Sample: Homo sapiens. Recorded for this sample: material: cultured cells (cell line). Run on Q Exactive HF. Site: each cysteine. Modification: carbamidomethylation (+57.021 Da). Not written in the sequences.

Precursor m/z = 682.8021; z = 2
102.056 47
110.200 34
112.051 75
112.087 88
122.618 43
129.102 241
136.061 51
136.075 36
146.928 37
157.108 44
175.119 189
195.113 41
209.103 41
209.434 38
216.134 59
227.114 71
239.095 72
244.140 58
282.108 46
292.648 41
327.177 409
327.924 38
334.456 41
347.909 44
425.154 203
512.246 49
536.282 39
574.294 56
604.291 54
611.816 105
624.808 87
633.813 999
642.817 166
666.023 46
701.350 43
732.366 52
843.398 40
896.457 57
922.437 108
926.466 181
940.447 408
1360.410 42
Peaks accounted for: none made
Interpretation: no confident match